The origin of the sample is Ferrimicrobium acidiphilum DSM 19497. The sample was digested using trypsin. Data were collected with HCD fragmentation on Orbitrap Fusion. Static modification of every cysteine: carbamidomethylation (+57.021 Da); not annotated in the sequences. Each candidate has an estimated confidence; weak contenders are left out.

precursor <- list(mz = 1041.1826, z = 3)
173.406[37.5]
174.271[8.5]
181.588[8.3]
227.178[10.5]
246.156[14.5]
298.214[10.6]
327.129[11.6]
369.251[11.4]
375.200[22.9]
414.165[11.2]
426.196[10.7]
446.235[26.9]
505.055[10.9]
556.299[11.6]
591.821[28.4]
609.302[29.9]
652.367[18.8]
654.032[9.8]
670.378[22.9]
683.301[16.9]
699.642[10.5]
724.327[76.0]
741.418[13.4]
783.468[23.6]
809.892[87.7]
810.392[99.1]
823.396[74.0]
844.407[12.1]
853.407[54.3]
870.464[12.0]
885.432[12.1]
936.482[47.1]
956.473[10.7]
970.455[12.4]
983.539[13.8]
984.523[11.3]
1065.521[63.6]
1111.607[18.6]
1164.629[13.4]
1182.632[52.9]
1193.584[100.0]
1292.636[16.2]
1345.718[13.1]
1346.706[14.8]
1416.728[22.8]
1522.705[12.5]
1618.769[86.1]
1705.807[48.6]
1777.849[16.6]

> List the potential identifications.
LIAAATEIAEQAYASPNDVQEIVDYAEAR (99%)

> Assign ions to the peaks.
- 227.178: b2
- 246.156: y2
- 298.214: b3
- 327.129: int PND
- 369.251: b4
- 375.200: y3
- 414.165: int SPND
- 426.196: int PNDV
- 446.235: y4
- 609.302: y5
- 652.367: b7-H2O
- 670.378: b7
- 683.301: int PNDVQE
- 724.327: y6
- 783.468: b8
- 809.892: y14++
- 810.392: y14++ isotope
- 823.396: y7
- 844.407: y15-H2O++
- 853.407: y15++
- 936.482: y8
- 970.455: y17++
- 983.539: b10
- 1065.521: y9
- 1111.607: b11
- 1164.629: b12-H2O
- 1182.632: b12
- 1193.584: y10
- 1292.636: y11
- 1345.718: b13
- 1416.728: b14
- 1618.769: y14
- 1705.807: y15